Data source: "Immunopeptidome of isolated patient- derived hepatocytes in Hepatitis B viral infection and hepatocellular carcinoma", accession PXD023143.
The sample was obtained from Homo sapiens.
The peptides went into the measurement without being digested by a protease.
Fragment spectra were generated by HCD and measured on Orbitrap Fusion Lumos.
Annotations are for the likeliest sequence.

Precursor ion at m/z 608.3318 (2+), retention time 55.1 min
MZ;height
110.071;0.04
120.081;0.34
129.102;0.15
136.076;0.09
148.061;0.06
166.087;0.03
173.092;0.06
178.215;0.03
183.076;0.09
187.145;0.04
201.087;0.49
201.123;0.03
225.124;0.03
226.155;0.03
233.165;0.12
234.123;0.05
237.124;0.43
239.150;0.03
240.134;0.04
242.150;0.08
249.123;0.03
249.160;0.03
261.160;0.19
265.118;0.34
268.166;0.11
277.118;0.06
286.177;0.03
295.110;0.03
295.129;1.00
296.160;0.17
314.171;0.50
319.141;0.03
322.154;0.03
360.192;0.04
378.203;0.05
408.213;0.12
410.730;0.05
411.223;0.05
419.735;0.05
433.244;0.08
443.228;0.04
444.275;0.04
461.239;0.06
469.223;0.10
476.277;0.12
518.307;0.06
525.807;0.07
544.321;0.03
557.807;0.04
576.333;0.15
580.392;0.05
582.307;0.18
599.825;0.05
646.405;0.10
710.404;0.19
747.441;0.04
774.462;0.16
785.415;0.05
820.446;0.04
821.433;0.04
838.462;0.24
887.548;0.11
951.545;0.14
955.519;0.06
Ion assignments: 322.15 (y2) | 469.22 (y3) | 582.31 (y4) | 710.40 (y5) | 838.46 (y6) | 419.74 (y6 2+) | 951.55 (y7) | 476.28 (y7 2+) | 557.81 (y8 2+) | 265.12 (b2) | 378.20 (b3) | 747.44 (b6) | 525.81 (b8 2+) | 518.31 (y4-CH4SO) | 646.41 (y5-CH4SO) | 774.46 (y6-CH4SO) | 821.43 (y6-NH3) | 411.22 (y6-NH3 2+) | 887.55 (y7-CH4SO) | 444.28 (y7-CH4SO 2+) | 360.19 (b3-H2O) | 237.12 (a2) | 576.33 (parent-CH4SO 2+) | 120.08 (imm(F)) | 136.08 (imm(Y))
Leading candidate: TYIQKIFRM[Oxidation], 0.99
Theoretical neutral mass: 1214.6482 Da | Precursor mass error: +0.7 ppm | Intensity explained: 43% | Bonds covered: 8 of 8 | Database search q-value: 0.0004 | Order not shown by the fragments: none